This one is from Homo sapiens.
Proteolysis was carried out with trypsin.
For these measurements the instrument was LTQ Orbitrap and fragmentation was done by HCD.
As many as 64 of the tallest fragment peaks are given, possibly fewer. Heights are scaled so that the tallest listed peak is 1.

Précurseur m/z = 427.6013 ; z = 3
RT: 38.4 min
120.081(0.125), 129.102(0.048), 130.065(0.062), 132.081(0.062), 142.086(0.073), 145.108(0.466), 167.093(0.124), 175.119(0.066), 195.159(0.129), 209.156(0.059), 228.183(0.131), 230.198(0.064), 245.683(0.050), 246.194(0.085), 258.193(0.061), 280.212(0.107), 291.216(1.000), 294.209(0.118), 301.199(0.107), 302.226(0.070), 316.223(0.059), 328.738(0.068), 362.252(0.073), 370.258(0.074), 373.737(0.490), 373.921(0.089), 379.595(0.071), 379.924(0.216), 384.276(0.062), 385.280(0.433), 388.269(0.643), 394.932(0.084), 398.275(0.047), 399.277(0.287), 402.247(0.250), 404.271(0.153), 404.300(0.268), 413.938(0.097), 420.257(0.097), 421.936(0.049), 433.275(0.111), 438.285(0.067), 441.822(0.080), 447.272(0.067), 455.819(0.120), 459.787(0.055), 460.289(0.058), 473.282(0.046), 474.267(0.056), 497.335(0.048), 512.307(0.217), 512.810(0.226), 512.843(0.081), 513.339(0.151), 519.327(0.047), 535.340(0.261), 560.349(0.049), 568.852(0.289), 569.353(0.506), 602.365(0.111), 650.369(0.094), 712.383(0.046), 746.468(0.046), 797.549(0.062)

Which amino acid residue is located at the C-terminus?
Lysine, symbol K.

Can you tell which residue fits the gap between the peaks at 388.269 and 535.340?
The interval measures 147.071 and matches phenylalanine (F), residue mass 147.068.

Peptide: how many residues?
Its length is 7 residues.

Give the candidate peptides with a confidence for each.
{"(+144.10)-LSQ(+0.98)K(+144.10)FPK(+144.10)": "highly likely"}

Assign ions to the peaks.
291.22 -> y1, 388.27 -> y2, 535.34 -> y3, 404.27 -> y4++, 512.31 -> y6++, 258.19 -> b1, 474.27 -> b3, 746.47 -> b4, 373.74 -> b4++, 447.27 -> b5++, 370.26 -> y2-H2O, 230.20 -> a1, 120.08 -> Imm-F, 145.11 -> whole tag, 512.81 -> y6++ M+1

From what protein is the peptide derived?
Afamin (AFM, P43652), residues 243 to 249; it is shared, with other genes numbering 1.

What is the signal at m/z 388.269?
For m/z 388.269, the assignment is y2: the last 2 residues (PK), charge 1+.

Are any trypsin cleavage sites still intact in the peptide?
Missed sites: 1, after K4.

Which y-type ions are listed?
y1, y2, y3, y4 and y6.